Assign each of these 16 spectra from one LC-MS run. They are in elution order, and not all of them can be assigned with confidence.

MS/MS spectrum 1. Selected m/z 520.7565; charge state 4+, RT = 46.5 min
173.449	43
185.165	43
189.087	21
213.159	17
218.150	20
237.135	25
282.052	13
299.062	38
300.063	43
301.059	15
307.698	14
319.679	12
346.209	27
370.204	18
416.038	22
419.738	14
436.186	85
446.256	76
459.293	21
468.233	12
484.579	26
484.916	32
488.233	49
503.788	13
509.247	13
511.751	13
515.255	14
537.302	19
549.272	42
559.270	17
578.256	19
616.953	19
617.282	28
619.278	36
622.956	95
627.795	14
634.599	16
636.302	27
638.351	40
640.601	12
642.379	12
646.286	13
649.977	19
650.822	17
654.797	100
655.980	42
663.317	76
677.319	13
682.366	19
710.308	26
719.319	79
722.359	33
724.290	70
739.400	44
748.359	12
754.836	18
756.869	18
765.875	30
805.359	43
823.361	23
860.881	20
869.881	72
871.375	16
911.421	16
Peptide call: IVKETAEATRDNDSLGC[+58.0055]AK as its M+1 isotope (strong, 90%)
Peak annotations: a2 185.165, b2 213.159, y2 218.150, y4 436.186, y5 549.272, y11(2+) 619.278, y17(3+) 622.956, y6 636.302, b6 642.379, y12-NH3(2+) 646.286, y12(2+) 654.797, y18(3+) 655.980, y13-H2O(2+) 710.308, y13(2+) 719.319, b13(2+) 722.359, y14(2+) 754.836, b14-H2O(2+) 756.869, b14(2+) 765.875, y15(2+) 805.359, y16-H2O(2+) 860.881, y16(2+) 869.881

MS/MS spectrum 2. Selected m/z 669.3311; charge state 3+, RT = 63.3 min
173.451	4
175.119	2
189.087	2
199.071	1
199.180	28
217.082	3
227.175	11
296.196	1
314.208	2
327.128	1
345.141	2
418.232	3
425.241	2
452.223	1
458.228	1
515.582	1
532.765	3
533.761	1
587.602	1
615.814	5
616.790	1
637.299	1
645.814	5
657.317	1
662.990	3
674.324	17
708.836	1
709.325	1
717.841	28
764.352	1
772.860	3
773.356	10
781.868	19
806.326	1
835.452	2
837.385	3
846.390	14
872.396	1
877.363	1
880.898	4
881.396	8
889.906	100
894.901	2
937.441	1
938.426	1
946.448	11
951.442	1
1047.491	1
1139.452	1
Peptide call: LLSEQSGPENDRNLYNR as its M+1 isotope (very strong, 99%)
Monoisotopic mass: 2003.9661 Da
Backbone bonds with an ion: 11 of 16
From protein: ATP synthase subunit b (atpF, A0A3E2VHK8)
Taxon: Enterocloster citroniae
Peak annotations: y1 175.119, internal-SE-CO 189.087, internal-SE-H2O 199.071, a2 199.180, internal-SE 217.082, b2 227.175, b3-H2O 296.196, b3 314.208, internal-SEQ-H2O 327.128, internal-SEQ 345.141, y6(2+) 418.232, b4-H2O 425.241, y3 452.223, y8(2+) 532.765, y10-NH3(2+) 637.299, y10(2+) 645.814, precursor-H2O(3+) 662.990, y11(2+) 674.324, y12-H2O(2+) 708.836, y12-NH3(2+) 709.325, y12(2+) 717.841, y13-H2O(2+) 772.860, y13-NH3(2+) 773.356, y13(2+) 781.868, y6 835.452, y14-H2O(2+) 837.385, y14(2+) 846.390, y15-H2O(2+) 880.898, y15-NH3(2+) 881.396, y15(2+) 889.906, y16-H2O(2+) 937.441, y16(2+) 946.448, y8-NH3 1047.491

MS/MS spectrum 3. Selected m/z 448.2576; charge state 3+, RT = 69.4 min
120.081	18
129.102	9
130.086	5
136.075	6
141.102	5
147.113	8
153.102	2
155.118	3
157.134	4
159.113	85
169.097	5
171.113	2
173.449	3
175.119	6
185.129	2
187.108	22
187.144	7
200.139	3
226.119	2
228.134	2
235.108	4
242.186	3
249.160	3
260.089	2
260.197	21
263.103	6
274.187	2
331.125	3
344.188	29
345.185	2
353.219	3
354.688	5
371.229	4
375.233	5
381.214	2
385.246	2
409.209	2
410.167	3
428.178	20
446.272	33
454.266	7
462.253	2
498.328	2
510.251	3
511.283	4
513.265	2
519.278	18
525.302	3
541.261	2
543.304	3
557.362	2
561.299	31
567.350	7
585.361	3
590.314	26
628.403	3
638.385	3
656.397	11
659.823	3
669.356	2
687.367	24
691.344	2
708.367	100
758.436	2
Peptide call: K[+58.0055]VVISAPAGSDLK (moderate, 75%); else something unlisted (very weak, 25%)
Peak annotations: y1-H2O 129.102, y1-NH3 130.086, internal-AP-CO 141.102, y1 147.113, a1 159.113, internal-AP 169.097, internal-PAG 226.119, y2-H2O 242.186, internal-GSD 260.089, y2 260.197, internal-AGSD 331.125, y7(2+) 344.188, internal-VISA 371.229, b3 385.246, internal-PAGSD 428.178, y4 462.253, b4 498.328, y5 519.278, internal-PAGSDL 541.261, a5 557.362, b5-H2O 567.350, b5 585.361, y6 590.314, a6 628.403, b6-H2O 638.385, b6 656.397, y7-H2O 669.356, y7 687.367

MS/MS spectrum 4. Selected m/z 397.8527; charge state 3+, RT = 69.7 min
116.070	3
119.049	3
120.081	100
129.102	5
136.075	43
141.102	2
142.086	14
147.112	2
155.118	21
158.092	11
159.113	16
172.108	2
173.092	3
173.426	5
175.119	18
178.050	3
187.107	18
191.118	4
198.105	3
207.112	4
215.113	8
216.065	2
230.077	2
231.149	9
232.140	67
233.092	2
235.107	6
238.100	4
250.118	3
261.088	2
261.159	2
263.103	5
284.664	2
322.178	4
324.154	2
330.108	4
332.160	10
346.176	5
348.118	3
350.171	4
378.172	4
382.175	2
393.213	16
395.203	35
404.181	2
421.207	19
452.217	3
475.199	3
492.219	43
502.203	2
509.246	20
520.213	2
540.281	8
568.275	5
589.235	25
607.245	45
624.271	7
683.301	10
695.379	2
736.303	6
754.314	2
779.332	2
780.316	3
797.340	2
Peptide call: K[+58.0055]YAFDNYGR (moderate, 75%); else something unlisted (very weak, 25%)
Peak annotations: imm. F 120.081, imm. Y 136.075, y1-NH3 158.092, a1 159.113, y1 175.119, y3(2+) 198.105, internal-YA-CO 207.112, y2-NH3 215.113, internal-DN 230.077, y2 232.140, internal-YA 235.107, internal-FD 263.103, a2 322.178, b2-H2O 332.160, b2 350.171, internal-YAF 382.175, a3 393.213, y3 395.203, b3-NH3 404.181, b3 421.207, y4-NH3 492.219, y4 509.246, a4 540.281, b4 568.275, y5-NH3 607.245, y5 624.271, b5 683.301, y6-NH3 754.314, b6-H2O 779.332, b6-NH3 780.316, b6 797.340

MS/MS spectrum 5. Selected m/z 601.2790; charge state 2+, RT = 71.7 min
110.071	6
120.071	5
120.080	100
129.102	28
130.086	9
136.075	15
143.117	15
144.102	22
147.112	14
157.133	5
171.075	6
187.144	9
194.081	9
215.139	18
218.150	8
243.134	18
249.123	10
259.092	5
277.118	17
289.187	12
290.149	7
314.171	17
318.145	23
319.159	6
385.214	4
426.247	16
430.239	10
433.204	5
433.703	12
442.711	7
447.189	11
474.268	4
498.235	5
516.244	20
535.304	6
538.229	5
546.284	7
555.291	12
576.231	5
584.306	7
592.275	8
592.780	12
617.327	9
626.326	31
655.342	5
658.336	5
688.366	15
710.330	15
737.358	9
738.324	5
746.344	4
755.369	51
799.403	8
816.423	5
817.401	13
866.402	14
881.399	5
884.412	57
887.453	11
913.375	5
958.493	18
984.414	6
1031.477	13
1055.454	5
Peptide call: [+27.9949]-AAFEEAEHAAK (strong, 90%)
Monoisotopic mass: 1200.5411 Da
Error: +1.9 ppm
Backbone bonds with an ion: 9 of 10
Peak annotations: imm. H 110.071, imm. F 120.080, y1-H2O 129.102, y1-NH3 130.086, y1 147.112, b2 171.075, y2 218.150, internal-FE-CO 249.123, internal-EE 259.092, internal-FE 277.118, y3 289.187, a3 290.149, b3 318.145, y4 426.247, y8-H2O(2+) 433.703, y8(2+) 442.711, b4 447.189, y9(2+) 516.244, y5 555.291, b5 576.231, precursor-H2O(2+) 592.275, precursor-H2O(2+) M+1 592.780, y6 626.326, y7-H2O 737.358, y7 755.369, y8-H2O 866.402, y8 884.412, b8 913.375, b9 984.414, y9 1031.477, b10 1055.454

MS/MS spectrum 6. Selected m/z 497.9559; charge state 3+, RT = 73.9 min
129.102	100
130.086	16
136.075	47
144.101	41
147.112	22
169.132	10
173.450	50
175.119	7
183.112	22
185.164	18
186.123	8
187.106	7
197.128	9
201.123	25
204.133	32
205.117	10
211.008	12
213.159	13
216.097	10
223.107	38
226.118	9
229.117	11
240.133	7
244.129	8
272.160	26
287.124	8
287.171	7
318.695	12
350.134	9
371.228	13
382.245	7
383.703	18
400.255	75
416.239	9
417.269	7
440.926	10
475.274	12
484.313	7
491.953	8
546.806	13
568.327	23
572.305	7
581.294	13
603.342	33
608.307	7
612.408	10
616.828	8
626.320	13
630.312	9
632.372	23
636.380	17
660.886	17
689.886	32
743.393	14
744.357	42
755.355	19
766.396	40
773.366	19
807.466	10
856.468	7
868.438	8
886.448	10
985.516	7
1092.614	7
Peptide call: LDK[+58.0055]TNIIHVPVGK (very weak, 35%); else something unlisted (moderate, 65%)
Peak annotations: y1-H2O 129.102, y1-NH3 130.086, y1 147.112, y2-H2O 186.123, y2-NH3 187.106, a2 201.123, y2 204.133, b2 229.117, y6(2+) 318.695, y4-H2O 382.245, y4 400.255, precursor-H2O(3+) 491.953, b9(2+) 546.806, b5 630.312, y11(2+) 632.372, y6 636.380, y12(2+) 689.886, b6 743.393, b7 856.468, b9 1092.614

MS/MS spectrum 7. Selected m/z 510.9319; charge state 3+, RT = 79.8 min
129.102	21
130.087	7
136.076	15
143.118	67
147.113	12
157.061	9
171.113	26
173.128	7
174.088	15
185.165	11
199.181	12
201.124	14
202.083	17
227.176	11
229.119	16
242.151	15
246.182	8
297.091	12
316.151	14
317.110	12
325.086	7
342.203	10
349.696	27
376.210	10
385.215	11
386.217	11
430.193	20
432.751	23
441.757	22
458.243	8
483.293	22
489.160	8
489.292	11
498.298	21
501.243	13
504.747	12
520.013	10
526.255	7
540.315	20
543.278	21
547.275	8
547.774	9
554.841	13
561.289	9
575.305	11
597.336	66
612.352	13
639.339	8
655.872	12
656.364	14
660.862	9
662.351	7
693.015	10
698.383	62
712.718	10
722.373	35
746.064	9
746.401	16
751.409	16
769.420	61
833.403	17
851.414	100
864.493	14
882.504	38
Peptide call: no reliable match

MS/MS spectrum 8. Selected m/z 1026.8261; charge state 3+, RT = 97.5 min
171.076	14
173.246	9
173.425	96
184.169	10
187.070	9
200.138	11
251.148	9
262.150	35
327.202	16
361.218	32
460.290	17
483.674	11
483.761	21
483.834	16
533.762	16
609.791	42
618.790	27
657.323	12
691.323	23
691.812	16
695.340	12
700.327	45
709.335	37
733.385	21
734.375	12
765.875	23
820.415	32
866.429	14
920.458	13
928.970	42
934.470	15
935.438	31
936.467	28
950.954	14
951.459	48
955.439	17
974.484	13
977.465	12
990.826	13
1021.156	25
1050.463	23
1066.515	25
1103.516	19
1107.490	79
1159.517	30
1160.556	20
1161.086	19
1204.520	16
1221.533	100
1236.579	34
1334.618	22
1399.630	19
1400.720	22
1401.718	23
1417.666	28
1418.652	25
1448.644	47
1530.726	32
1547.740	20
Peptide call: LLTHGTQDAESTYIVNLNGDDSSADVVSR as its M+1 isotope (very strong, 99%)
Monoisotopic mass: 3076.4585 Da
Backbone bonds with an ion: 15 of 28
From protein: SufD family Fe-S cluster assembly protein (WMQ36_14635, A0ABV1D885)
Taxon: Enterocloster hominis
Peak annotations: internal-DA 187.070, y2 262.150, internal-IVN 327.202, y3 361.218, y4 460.290, b10(2+) 533.762, b12-H2O(2+) 618.790, b13-H2O(2+) 700.327, b13(2+) 709.335, y7 733.385, b7-NH3 734.375, b14(2+) 765.875, y8 820.415, b8 866.429, b9-NH3 920.458, b17(2+) 928.970, y9 935.438, y10 1050.463, b10 1066.515, y11 1107.490, y12-NH3 1204.520, y12 1221.533, b12-H2O 1236.579, y13 1334.618, b13-H2O 1399.630, b13 1417.666, y14 1448.644, b14 1530.726, y15 1547.740

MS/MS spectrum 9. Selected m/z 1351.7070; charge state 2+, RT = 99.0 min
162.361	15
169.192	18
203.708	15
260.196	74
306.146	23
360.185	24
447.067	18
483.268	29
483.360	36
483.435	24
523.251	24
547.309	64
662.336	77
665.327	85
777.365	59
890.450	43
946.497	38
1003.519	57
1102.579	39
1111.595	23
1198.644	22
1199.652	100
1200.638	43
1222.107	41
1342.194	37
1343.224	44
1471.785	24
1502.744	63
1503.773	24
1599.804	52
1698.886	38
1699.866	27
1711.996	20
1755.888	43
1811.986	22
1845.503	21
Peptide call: AAYSSGKPALGVGAGNTPVIIDDTADIK as its M+1 isotope (very strong, 99%)
Monoisotopic mass: 2700.3970 Da
Backbone bonds with an ion: 15 of 27
From protein: Aldehyde-alcohol dehydrogenase (CLOSTASPAR_00305, C0CTK7)
Taxon: [Clostridium] asparagiforme
Peak annotations: y2 260.196, b3 306.146, internal-SSGK 360.185, y5 547.309, y6 662.336, b7 665.327, y7 777.365, y8 890.450, b10 946.497, b11 1003.519, b12 1102.579, y23(2+) 1111.595, y25(2+) 1198.644, y11 1199.652, precursor-H2O(2+) 1342.194, y14 1471.785, b17 1502.744, b18 1599.804, b19 1698.886, y18 1755.888, b20 1811.986

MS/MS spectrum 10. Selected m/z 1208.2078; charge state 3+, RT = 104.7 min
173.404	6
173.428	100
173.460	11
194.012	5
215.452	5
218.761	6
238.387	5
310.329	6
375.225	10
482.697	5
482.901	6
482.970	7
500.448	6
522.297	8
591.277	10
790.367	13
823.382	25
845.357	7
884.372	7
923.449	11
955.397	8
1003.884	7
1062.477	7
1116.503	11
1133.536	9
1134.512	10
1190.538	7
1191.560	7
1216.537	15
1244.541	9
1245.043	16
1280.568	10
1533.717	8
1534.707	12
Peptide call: VYEQAQASGQAGPGPDM[+15.9949]GGAQAGGPADDVVDADFKEV as its M+2 isotope (moderate, 70%); else VYEQAQASGQAGPGPDM[+15.9949]GGAQ[+0.9840]AGGPADDVVDADFKEV as its M+1 isotope (very weak, 15%)
Deamidation and a 13C precursor both add about 1 Da.
From protein: Chaperone protein DnaK (dnaK, C0D4R5)
Taxon: [Clostridium] asparagiforme
Peak annotations for the first candidate: y3 375.225, y4 522.297, b5 591.277, b7 790.367, y7 823.382, b10 1062.477, b11-NH3 1116.503, b11 1133.536, b12 1190.538, y26(2+) 1244.541, y26(2+) M+1 1245.043, y15 1533.717, y15 M+1 1534.707

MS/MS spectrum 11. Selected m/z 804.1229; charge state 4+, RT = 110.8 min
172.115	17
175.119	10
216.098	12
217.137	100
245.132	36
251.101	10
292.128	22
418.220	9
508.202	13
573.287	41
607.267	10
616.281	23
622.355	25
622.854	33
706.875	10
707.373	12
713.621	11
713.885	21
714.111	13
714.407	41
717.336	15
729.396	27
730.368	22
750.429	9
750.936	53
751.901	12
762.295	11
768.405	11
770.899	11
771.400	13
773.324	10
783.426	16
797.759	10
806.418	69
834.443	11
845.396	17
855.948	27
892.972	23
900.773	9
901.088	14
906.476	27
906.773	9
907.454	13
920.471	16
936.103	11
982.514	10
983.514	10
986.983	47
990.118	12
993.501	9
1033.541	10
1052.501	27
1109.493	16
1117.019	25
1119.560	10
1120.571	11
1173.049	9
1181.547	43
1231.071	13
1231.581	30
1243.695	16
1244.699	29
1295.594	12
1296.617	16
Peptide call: MIYSQEVEEMC[+58.0055]TVAQGVHHGAAPIPEEAK as its M+1 isotope (strong, 90%)
From protein: NIF system FeS cluster assembly NifU N-terminal domain-containing protein (CLOSTASPAR_01820, C0CXU5)
Taxon: [Clostridium] asparagiforme
Peak annotations: internal-SQ 216.098, a2 217.137, b2 245.132, internal-YS 251.101, internal-YSQE 508.202, y5 573.287, y14(2+) 706.875, y14(2+) M+1 707.373, y15(2+) 770.899, y15(2+) M+1 771.400, y7 783.426, y16(2+) 806.418, y17(2+) 855.948, y18(2+) 906.476, y10 982.514, y10 M+1 983.514, y19(2+) 986.983, y27(3+) 990.118, y20(2+) 1052.501, b9 1109.493, y21(2+) 1117.019, y22(2+) 1181.547, y23(2+) 1231.071, y23(2+) M+1 1231.581, y24(2+) 1295.594

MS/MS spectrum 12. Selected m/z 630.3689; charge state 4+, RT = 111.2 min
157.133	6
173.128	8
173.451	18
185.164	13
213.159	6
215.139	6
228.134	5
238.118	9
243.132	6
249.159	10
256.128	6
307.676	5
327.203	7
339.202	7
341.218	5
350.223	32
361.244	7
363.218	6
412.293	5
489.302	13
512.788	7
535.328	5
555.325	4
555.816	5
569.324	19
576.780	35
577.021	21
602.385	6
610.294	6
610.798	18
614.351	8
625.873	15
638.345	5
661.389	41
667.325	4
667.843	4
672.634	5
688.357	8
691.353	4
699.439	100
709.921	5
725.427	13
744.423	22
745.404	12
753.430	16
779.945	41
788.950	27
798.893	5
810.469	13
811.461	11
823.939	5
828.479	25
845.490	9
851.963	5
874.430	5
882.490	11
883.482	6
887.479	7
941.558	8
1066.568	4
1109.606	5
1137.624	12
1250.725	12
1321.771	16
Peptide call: VLGGIPHNVHLIAPSAIEPIQTLK as its M+1 isotope (very strong, 99%)
Monoisotopic mass: 2516.4479 Da
Backbone bonds with an ion: 14 of 23
From protein: DUF1846 domain-containing protein (WMQ36_18895, A0ABV1D9H9)
Taxon: Enterocloster hominis
Peak annotations: a2 185.164, b2 213.159, internal-TL 215.139, internal-LGG 228.134, internal-APS-H2O 238.118, internal-IE 243.132, internal-APS 256.128, b4 327.203, internal-PIQ 339.202, y6-H2O(2+) 341.218, y6(2+) 350.223, y3 361.244, y4 489.302, b10(2+) 512.788, b11(2+) 569.324, y5 602.385, b12(2+) 625.873, b13(2+) 661.389, y6 699.439, b14(2+) 709.921, b15-H2O(2+) 744.423, b15(2+) 753.430, b16-H2O(2+) 779.945, b16(2+) 788.950, y7-H2O 810.469, y7-NH3 811.461, y7 828.479, b17(2+) 845.490, y8 941.558, b12 1250.725, b13 1321.771

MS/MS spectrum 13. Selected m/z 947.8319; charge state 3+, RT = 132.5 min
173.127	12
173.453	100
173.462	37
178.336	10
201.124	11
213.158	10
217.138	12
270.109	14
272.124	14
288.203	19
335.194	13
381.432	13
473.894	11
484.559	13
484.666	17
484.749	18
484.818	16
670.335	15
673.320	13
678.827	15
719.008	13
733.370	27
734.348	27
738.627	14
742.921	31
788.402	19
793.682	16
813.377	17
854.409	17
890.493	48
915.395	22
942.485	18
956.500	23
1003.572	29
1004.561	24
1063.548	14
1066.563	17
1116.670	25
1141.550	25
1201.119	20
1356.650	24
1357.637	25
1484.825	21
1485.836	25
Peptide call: SLDNRFPPVDNTPGDVILSIQNLSTK as its M+1 isotope (strong, 90%)
Monoisotopic mass: 2839.4716 Da
Backbone bonds with an ion: 9 of 25
From protein: Ribose/galactose/methyl galactoside import ATP-binding protein (WMQ36_28050, A0ABV1DI07)
Taxon: Enterocloster hominis
Peak annotations: a2 173.127, b2 201.124, internal-PGD 270.109, internal-GDV 272.124, y3 335.194, b12(2+) 678.827, b6 733.370, y14(2+) 742.921, b15(2+) 813.377, b16-NH3(2+) 854.409, y8 890.493, y9 1003.572, y10 1116.670, b10 1141.550, b12 1356.650, y14 1484.825, y14 M+1 1485.836

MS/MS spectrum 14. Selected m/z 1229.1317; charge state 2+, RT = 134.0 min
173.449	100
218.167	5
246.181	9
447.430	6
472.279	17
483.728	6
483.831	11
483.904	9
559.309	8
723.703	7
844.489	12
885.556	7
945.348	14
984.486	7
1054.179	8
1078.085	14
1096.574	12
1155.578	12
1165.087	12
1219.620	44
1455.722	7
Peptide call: EGDENREDIKALIEALTSPEVK as its M+1 isotope (strong, 90%)
Monoisotopic mass: 2455.2442 Da
Backbone bonds with an ion: 7 of 21
From protein: NLPA lipoprotein (CLOSTASPAR_03653, C0D313)
Taxon: [Clostridium] asparagiforme
Peak annotations: y2 246.181, y4 472.279, y5 559.309, y8 844.489, b8 945.348, b18-NH3(2+) 984.486, y19(2+) 1078.085, b21(2+) 1155.578, precursor-H2O(2+) 1219.620

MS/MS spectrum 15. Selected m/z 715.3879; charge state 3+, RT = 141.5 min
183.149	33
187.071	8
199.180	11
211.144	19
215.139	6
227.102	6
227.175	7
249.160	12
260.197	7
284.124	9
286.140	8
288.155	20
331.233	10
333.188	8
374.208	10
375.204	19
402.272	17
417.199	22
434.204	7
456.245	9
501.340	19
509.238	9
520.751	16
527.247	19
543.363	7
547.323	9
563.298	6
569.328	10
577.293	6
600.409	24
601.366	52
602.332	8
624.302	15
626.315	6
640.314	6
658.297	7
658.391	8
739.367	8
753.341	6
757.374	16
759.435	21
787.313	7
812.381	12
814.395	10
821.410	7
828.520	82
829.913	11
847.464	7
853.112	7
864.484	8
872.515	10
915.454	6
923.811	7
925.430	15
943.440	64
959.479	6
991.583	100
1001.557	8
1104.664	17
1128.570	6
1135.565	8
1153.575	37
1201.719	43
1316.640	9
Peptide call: TK[+58.0055]EPGSVGEPLYLDVVAALK (moderate, 75%); else something unlisted (very weak, 25%)
Peak annotations: internal-PL-CO 183.149, internal-GE 187.071, internal-PL 211.144, internal-EP 227.102, y2 260.197, internal-EPG 284.124, b5(2+) 286.140, b2 288.155, y3 331.233, internal-PLY 374.208, y4 402.272, b3 417.199, y5 501.340, b10(2+) 520.751, internal-PGSVGE 527.247, b11(2+) 577.293, y6 600.409, y11(2+) 601.366, b7-H2O 739.367, b7 757.374, b8 814.395, y8 828.520, y17(2+) 864.484, b9-H2O 925.430, b9 943.440, y9 991.583, y10 1104.664, b11-H2O 1135.565, b11 1153.575, y11 1201.719, b12 1316.640

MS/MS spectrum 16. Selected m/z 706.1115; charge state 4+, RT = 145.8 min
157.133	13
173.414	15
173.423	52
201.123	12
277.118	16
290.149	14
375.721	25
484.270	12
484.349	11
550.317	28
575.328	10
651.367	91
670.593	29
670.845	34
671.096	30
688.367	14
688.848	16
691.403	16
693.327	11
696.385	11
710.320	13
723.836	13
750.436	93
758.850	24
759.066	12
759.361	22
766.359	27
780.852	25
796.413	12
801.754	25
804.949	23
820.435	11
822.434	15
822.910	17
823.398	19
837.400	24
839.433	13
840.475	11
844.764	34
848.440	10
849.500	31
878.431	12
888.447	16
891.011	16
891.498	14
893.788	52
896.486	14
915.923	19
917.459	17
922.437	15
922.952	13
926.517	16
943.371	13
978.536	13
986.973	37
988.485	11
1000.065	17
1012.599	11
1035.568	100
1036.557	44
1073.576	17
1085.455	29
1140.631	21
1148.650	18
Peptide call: none found

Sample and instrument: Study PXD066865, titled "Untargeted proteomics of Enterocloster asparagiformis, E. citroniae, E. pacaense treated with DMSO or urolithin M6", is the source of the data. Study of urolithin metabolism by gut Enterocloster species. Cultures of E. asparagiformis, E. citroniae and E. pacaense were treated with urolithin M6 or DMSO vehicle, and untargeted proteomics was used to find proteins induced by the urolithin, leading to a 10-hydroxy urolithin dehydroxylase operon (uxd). Sample details: material: cell lysate; treatment: vehicle (DMSO); time: 4 h. Peptides were generated by digestion with trypsin. Which instrument? Orbitrap Fusion.